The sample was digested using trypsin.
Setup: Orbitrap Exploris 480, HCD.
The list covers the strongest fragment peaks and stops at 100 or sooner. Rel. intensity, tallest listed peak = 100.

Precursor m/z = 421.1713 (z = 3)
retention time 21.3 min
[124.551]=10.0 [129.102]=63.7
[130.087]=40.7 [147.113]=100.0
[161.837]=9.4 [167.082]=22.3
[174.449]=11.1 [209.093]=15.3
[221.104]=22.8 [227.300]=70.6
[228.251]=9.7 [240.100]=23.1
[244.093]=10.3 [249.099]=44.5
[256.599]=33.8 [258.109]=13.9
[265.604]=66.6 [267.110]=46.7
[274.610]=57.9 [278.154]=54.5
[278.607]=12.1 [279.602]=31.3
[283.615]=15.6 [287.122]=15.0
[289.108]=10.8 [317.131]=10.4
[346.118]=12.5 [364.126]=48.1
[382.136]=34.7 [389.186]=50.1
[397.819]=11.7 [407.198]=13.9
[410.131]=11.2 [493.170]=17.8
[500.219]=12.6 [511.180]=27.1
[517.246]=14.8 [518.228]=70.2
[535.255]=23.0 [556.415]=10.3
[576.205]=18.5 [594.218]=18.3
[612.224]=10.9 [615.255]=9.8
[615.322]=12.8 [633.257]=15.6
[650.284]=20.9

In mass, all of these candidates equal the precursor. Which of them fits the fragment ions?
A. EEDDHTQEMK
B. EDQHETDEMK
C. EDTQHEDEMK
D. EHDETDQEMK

D, that is, EHDETDQEMK.

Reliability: very strong
Ions assigned: 129.102: y1-H2O; 130.087: y1-NH3; 147.113: y1; 240.100: internal-QE-H2O; 244.093: internal-DQ; 249.099: b2-H2O; 258.109: internal-QE; 267.110: b2; 278.154: y2; 317.131: y5-NH3²⁺; 382.136: b3; 389.186: y3-H2O; 407.198: y3; 493.170: b4-H2O; 511.180: b4; 517.246: y4-H2O; 518.228: y4-NH3; 535.255: y4; 594.218: b5-H2O; 612.224: b5; 633.257: y5-NH3; 650.284: y5